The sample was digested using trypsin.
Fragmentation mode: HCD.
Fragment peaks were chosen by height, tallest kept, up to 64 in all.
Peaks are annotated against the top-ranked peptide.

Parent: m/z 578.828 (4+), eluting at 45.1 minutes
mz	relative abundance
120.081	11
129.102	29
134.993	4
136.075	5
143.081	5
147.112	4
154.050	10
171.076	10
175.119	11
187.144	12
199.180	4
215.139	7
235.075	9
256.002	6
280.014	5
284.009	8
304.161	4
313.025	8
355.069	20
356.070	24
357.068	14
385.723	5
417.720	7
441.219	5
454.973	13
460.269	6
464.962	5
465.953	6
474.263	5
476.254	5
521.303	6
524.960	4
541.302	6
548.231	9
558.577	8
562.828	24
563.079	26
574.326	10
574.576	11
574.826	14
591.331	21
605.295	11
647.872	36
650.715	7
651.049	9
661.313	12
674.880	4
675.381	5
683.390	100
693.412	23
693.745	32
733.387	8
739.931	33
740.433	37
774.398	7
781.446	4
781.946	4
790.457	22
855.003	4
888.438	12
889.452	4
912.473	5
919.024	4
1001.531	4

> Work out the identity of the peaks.
| m/z | ion |
|---|---|
| 175.12 | y1 |
| 304.16 | y2 |
| 441.22 | y3 |
| 912.47 | y7 |
| 591.33 | y9^2 |
| 647.87 | y10^2 |
| 683.39 | y11^2 |
| 739.93 | y12^2 |
| 790.46 | y13^2 |
| 919.02 | y15^2 |
| 650.72 | y16^3 |
| 693.41 | y17^3 |
| 235.08 | b2 |
| 476.25 | b4 |
| 605.30 | b5 |
| 733.39 | b6 |
| 417.72 | b7^2 |
| 474.26 | b8^2 |
| 674.88 | y11-17^2 |
| 781.45 | y13-18^2 |
| 781.95 | y13-17^2 |
| 171.08 | b2-64 |
| 1001.53 | b9-17 |
| 740.43 | b13-18^2 |
| 562.83 | parent-64^4 |
| 574.33 | parent-18^4 |
| 574.58 | parent-17^4 |
| 187.14 | internal TL-28 |
| 215.14 | internal TL |
| 120.08 | Imm-F |
| 563.08 | parent-64^4 M+1 |
| 574.83 | parent-17^4 M+1 |
| 651.05 | y16^3 M+1 |
| 675.38 | y11-17^2 M+1 |
| 693.75 | y17^3 M+1 |

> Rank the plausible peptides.
SM[Oxidation]KLEKTLALLRPNLFHER
Estimated probability: 99%